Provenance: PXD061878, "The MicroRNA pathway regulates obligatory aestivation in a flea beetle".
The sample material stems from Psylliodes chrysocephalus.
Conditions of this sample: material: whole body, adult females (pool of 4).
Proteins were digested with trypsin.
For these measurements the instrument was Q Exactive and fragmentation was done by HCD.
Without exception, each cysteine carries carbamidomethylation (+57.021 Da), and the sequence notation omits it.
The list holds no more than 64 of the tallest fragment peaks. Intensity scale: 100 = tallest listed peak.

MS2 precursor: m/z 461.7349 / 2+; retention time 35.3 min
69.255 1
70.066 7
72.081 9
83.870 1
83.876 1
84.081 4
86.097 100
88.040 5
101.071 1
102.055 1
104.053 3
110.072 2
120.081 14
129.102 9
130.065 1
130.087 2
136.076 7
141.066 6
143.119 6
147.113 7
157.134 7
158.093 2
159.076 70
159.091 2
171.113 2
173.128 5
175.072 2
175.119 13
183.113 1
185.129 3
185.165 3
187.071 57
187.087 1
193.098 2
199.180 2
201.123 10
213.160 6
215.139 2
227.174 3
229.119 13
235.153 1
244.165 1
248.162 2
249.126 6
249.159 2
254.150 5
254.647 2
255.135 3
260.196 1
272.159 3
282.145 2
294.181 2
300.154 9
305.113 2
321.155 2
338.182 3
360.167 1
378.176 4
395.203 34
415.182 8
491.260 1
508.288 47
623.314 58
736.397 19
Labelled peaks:
175.119,y1 +R
338.182,y2 +Y
395.203,y3 +G
508.288,y4 +I
254.647,y4^2
623.314,y5 +D
736.397,y6 +L
187.071,b2 +DA
300.154,b3 +L
415.182,b4 +D
158.093,y1-NH3
321.155,y2-NH3
378.176,y3-NH3
491.260,y4-NH3
282.145,b3-H2O
88.040,a1
159.076,a2
272.159,a3
143.119,internal IG-CO
157.134,internal AL-CO
171.113,internal IG
185.129,internal AL
201.123,internal LD-CO
229.119,internal LD
86.097,imm. L/I
136.076,imm. Y
ID: DALDIGYR
Posterior probability: 50%
Not ruled out: DAIDIGYR (50%)
The sequence fits with Ile and with Leu.